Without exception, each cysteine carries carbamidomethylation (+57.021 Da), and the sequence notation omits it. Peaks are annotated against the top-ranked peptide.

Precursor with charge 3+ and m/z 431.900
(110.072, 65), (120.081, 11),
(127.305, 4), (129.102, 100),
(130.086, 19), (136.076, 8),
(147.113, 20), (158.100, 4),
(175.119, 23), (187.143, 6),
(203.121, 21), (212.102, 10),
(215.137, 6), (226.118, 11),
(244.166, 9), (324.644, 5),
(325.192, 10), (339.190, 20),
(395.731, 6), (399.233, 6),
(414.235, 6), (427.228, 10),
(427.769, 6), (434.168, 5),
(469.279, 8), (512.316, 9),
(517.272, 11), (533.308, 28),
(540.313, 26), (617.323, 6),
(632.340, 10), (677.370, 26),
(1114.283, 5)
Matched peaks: y_1 147.113, y_5 617.323, b_3 427.228, b_4 540.313, b_5 677.370, b_5^2 339.190, b_6^2 395.731, b_8^2 517.272, y_1-18 129.102, y_1-17 130.086, a_3 399.233, a_4 512.316, immonium H 110.072
Assignment: [Acetyl]-VREIHLENNK [0.85] / another sequence or form [0.15]
Formula: C55H92N18O18
Explained intensity: 62%
Cleavages seen: 6 of 9
Protein's organism: Homo sapiens
Observed mass: 1292.678 Da
Order not shown by the fragments: V1-E3, E7-N8

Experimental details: The sample analysed here came from Homo sapiens. The sample: run type: fraction series; material: kidney cortex biopsy, pooled; fraction: gel slice 15. Protein cleavage by trypsin. Instrument = Q Exactive HF.